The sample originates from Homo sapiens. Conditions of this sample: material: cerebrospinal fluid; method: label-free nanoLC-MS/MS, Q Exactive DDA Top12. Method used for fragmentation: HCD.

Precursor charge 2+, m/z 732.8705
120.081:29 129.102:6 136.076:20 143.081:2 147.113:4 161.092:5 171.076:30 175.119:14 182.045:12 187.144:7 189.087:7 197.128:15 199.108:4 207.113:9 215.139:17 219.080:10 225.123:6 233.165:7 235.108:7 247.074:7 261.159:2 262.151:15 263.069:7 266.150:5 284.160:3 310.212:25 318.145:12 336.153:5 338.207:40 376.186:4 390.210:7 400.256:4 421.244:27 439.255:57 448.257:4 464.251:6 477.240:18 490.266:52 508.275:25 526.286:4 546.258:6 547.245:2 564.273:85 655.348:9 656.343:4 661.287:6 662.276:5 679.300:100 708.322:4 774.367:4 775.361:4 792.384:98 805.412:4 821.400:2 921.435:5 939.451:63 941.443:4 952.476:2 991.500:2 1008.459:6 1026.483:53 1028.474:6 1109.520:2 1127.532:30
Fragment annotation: [(175.119, "y1 +R"), (262.151, "y2 +S"), (390.210, "y3 +Q"), (477.240, "y4 +S"), (564.273, "y5 +S"), (679.300, "y6 +D"), (792.384, "y7 +L"), (939.451, "y8 +F"), (1026.483, "y9 +S"), (1127.532, "y10 +T"), (225.123, "b2 +[-17.0265]-QL"), (338.207, "b3 +I"), (439.255, "b4 +T"), (526.286, "b5 +S"), (546.258, "y5-H2O"), (547.245, "y5-NH3"), (661.287, "y6-H2O"), (662.276, "y6-NH3"), (774.367, "y7-H2O"), (775.361, "y7-NH3"), (921.435, "y8-H2O"), (1109.520, "y10-H2O"), (207.113, "b2-H2O"), (421.244, "b4-H2O"), (508.275, "b5-H2O"), (655.348, "b6-H2O"), (197.128, "a2"), (310.212, "a3"), (161.092, "internal TS-CO"), (171.076, "internal TS-H2O"), (187.144, "internal IT-CO"), (189.087, "internal TS"), (215.139, "internal IT"), (233.165, "internal FL-CO"), (235.108, "internal SF"), (261.159, "internal FL"), (318.145, "internal TSF-H2O"), (336.153, "internal TSF"), (376.186, "internal FLD"), (120.081, "immonium F")]
Candidates, best first:
* [-17.0265]-QLITSFLDSSQSR 99%
Modified residues: cyclisation to pyroglutamate on the N-terminus
Intensity explained: 83%
Bond coverage: 11 of 12
Protein match: Reelin (RELN, P78509)